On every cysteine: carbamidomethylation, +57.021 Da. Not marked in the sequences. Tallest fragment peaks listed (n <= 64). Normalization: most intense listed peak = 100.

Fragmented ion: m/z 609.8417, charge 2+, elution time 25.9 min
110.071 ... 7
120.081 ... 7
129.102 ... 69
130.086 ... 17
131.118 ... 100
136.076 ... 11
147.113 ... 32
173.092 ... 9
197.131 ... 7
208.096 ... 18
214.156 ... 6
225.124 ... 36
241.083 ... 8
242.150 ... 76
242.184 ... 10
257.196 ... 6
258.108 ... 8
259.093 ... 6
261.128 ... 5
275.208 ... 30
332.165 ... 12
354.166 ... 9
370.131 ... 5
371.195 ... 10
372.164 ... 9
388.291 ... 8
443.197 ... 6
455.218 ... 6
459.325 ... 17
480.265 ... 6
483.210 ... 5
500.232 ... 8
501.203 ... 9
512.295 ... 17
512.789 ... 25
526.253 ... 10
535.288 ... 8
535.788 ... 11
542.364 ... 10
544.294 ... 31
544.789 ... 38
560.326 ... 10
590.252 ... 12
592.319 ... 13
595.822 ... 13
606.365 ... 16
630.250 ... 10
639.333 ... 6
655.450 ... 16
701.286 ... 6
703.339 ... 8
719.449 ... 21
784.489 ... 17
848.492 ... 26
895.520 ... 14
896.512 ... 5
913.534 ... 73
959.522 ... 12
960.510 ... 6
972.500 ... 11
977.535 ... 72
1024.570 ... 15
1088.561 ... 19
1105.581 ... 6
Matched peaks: y1 +K 147.11 | y2 +K 275.21 | y3 +L 388.29 | y4 +A 459.33 | y5 +M(ox) 606.37 | y6 +L 719.45 | y7 +E 848.49 | y8 +E 977.54 | b2 +LQ 242.15 | b3 +E 371.20 | b4 +E 500.23 | y1-18 129.10 | y1-17 130.09 | y2-18 257.20 | y5-64 542.36 | y6-64 655.45 | y7-64 784.49 | y8-64 913.53 | y8-18 959.52 | y8-17 960.51 | y8-18(2+) 480.27 | y9-17 1088.56 | y9-18(2+) 544.29 | y9-17(2+) 544.79 | b2-17 225.12 | b3-17 354.17 | b4-17 483.21 | a2 214.16 | int. EE-18 241.08 | int. LK 242.18 | int. QE 258.11 | int. EE 259.09 | int. LM(ox) 261.13 | int. LM(ox)A 332.17
Peptide: LQEELM(ox)ALKK
Confidence in the match: 0.99
Other contenders: nothing close
Calculated mass: 1217.6690 Da
Intensity explained: 65%
Bond coverage: 8 of 9
Protein's organism: Homo sapiens
Cleavage: one end was not made by the enzyme
Order not fixed by the main ion series: L1-Q2

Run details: The sample under study is from Homo sapiens. Sample conditions: material: urine; method: Orbitrap Exploris 480, FAIMS 3 compensation voltages, 180 min gradient. Enzyme: trypsin. Fragmented by HCD.